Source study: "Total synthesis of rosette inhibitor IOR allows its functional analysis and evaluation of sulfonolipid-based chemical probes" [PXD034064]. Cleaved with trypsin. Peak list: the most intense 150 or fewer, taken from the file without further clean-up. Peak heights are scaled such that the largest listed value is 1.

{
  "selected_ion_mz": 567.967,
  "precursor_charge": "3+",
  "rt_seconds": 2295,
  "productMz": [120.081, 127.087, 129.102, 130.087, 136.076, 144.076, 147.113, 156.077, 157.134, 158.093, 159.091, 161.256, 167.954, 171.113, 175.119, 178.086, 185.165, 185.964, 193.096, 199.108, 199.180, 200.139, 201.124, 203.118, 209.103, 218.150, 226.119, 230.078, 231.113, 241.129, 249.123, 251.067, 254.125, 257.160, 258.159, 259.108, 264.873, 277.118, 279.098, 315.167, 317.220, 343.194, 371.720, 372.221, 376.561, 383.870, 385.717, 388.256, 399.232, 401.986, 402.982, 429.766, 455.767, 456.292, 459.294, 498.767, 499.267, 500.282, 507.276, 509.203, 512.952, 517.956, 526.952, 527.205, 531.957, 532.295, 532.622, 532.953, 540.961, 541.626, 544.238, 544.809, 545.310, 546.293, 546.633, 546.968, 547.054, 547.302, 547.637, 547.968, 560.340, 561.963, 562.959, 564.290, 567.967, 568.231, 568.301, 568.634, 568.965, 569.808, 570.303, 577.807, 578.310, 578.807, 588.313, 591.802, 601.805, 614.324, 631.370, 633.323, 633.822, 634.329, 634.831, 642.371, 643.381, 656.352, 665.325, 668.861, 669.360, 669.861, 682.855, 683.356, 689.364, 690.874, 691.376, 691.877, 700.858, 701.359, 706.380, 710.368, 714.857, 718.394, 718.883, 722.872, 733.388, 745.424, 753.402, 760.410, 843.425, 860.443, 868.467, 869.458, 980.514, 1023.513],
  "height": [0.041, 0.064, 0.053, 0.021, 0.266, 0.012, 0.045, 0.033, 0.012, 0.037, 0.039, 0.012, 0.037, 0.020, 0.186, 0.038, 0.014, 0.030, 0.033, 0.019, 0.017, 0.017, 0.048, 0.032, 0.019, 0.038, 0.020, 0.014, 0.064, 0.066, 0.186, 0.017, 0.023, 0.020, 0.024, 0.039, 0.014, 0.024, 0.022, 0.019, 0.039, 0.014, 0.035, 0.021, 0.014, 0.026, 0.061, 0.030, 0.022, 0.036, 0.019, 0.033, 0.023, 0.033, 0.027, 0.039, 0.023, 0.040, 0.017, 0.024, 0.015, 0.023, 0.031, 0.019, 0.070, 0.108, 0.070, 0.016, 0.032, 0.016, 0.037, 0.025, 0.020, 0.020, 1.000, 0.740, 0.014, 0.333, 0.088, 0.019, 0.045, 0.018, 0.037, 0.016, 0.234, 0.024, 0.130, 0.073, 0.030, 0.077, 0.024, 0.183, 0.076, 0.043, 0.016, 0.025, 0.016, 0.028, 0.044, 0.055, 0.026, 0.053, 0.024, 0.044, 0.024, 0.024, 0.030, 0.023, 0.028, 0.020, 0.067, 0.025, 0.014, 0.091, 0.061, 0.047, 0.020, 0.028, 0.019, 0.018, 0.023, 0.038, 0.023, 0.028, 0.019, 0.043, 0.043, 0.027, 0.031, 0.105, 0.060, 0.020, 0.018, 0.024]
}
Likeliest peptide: TRIENRPEWM[Oxidation]VVR - 0.90
Modifications: oxidation on M10
Chemical formula: C73H120N24O21S
Calculated mass: 1700.8781 Da
Share of listed intensity explained: 51%
Residues whose order the peaks leave open: T1-R2, I3-E4, P7-E8
Peaks accounted for: 158.093 (y1-NH3); 159.091 (imm(W)); 175.119 (y1); 241.129 (b2-NH3); 257.160 (y2-NH3); 258.159 (b2); 385.717 (b6++); 456.292 (y4-CH4SO); 498.767 (b8++); 499.267 (b8++ isotope); 500.282 (b4); 546.633 (p-CH4SO+++); 546.968 (p-CH4SO+++ isotope); 547.302 (p-CH4SO+++ 2nd isotope); 547.637 (p-CH4SO+++ 3rd isotope); 561.963 (p-H2O+++); 567.967 (p+++); 568.301 (p+++ isotope); 568.634 (p+++ 2nd isotope); 568.965 (p+++ 3rd isotope); 569.808 (y9-CH4SO++); 591.802 (b9++); 601.805 (y9++); 614.324 (b5); 642.371 (y5-CH4SO); 665.325 (b10++); 690.874 (y11-CH4SO++); 691.376 (y11-CH4SO++ isotope); 691.877 (y11-CH4SO++ 2nd isotope); 706.380 (y5); 714.857 (b11++); 722.872 (y11++); 753.402 (b6-NH3); 868.467 (y7-CH4SO)